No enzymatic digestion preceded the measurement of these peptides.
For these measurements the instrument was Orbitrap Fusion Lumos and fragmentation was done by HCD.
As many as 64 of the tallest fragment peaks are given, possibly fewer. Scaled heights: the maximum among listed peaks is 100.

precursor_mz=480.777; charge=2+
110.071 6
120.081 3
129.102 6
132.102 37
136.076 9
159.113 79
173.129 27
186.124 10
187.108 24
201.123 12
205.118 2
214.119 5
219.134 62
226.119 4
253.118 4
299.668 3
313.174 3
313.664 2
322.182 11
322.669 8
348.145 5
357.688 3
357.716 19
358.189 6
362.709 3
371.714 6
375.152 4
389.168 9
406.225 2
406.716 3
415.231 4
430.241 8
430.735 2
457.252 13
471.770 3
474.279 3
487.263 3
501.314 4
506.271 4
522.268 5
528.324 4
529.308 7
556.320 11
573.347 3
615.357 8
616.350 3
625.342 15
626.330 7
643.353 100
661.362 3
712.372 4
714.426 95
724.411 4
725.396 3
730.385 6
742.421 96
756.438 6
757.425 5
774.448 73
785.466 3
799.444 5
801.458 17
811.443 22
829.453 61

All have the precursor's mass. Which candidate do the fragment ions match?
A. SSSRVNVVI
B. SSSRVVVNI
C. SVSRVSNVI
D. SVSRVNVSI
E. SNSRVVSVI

Best fit: D
b and y ions matched in the spectrum: 4 for A, 4 for B, 9 for C, 12 for D and 6 for E.

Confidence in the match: 99%
Peak identities:
132.102 y1
159.113 a2
186.124 VN-CO internal
187.108 b2
201.123 y2-H2O
214.119 VN internal
219.134 y2
313.174 b6-H2O^2+
313.664 b6-NH3^2+
322.182 b6^2+
362.709 b7-H2O^2+
371.714 b7^2+
406.225 b8-H2O^2+
406.716 b8-NH3^2+
415.231 b8^2+
430.241 b4
457.252 SRVN internal
471.770 precursor-H2O^2+
501.314 a5
529.308 b5
615.357 a6
625.342 b6-H2O
626.330 b6-NH3
643.353 b6
714.426 a7
724.411 b7-H2O
725.396 b7-NH3
742.421 b7
756.438 y7-H2O
757.425 y7-NH3
774.448 y7
801.458 a8
811.443 b8-H2O
829.453 b8